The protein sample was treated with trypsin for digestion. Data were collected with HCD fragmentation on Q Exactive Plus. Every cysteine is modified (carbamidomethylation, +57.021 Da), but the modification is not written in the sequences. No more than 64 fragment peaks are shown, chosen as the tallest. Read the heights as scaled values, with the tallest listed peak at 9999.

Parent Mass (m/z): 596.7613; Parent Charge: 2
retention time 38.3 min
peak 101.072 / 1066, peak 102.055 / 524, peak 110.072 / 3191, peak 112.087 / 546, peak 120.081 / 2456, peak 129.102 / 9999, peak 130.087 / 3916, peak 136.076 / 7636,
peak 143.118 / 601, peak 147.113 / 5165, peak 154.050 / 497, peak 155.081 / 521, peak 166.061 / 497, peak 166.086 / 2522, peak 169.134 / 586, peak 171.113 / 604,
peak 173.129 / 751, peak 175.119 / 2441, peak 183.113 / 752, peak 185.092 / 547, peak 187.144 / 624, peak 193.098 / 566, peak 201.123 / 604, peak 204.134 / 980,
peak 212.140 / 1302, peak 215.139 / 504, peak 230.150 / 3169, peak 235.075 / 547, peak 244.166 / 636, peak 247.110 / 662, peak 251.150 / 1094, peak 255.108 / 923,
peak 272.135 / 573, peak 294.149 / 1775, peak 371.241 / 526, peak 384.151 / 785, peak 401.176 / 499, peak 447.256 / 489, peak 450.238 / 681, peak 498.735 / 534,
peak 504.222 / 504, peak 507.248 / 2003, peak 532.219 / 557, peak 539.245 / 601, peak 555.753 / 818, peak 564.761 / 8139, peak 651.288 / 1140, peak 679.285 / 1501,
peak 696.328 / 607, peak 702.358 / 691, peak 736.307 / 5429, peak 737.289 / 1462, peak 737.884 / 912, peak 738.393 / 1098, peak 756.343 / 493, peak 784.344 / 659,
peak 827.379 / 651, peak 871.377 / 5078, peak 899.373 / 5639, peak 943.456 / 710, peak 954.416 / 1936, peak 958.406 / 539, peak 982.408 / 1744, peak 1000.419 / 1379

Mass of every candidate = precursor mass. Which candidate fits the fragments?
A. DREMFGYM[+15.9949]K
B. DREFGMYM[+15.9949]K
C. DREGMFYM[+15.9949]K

A fits best.

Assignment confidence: 99%
Ions assigned: 102.055 = Imm-E | 112.087 = Imm-R-NH3 | 120.081 = Imm-F | 129.102 = y1-H2O | 130.087 = y1-NH3 | 136.076 = Imm-Y | 147.113 = y1 | 230.150 = y2-CH4SO | 255.108 = b2-NH3 | 272.135 = b2 | 294.149 = y2 | 384.151 = b3-NH3 | 401.176 = b3 | 450.238 = y4-CH4SO | 504.222 = a4 | 507.248 = y8-CH4SO^2 | 532.219 = b4 | 539.245 = y8^2 | 564.761 = p-CH4SO^2 | 651.288 = a5 | 679.285 = b5 | 736.307 = b6 | 871.377 = a7 | 899.373 = b7 | 982.408 = b8-CH4SO